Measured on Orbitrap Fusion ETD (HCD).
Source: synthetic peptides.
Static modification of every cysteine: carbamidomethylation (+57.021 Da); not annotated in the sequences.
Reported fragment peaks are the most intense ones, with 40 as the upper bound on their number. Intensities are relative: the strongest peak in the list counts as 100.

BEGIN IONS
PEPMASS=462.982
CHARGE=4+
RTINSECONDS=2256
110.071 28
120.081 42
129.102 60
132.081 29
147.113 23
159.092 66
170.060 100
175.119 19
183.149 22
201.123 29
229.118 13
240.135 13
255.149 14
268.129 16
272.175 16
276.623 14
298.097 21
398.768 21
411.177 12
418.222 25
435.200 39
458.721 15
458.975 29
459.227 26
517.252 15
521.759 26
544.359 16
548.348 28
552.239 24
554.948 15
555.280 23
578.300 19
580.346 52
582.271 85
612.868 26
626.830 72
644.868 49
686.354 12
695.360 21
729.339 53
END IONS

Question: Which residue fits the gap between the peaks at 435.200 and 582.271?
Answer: Observed 147.071, residue mass 147.068, matched to phenylalanine (F).

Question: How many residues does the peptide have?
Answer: 14 residues in total.

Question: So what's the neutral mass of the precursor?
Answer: Evaluating 4 × (m/z − 1.00728) gives 1847.899 Da.

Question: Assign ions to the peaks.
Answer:
110.071: imm. H
120.081: imm. F
159.092: imm. W
175.119: y1
272.175: a2
298.097: CH internal
411.177: LCH internal
418.222: y10³⁺
435.200: y3
458.721: precursor-NH3⁴⁺
458.975: precursor-NH3⁴⁺+i
459.227: precursor-NH3⁴⁺+2i
517.252: y12³⁺
521.759: y8²⁺
554.948: y13³⁺
555.280: y13³⁺+i
578.300: y9²⁺
582.271: y4
626.830: y10²⁺
686.354: y11-H2O²⁺
695.360: y11²⁺
729.339: y5

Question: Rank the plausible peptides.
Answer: WLCHPLGQKFFMER
Confidence: 99%
Other contenders: -

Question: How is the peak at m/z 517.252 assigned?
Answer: m/z 517.252 represents y12³⁺, namely the last 12 residues (CHPLGQKFFMER), charge 3+.

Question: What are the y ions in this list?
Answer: y1, y3, y4, y5, y8, y9, y10, y11, y12 and y13.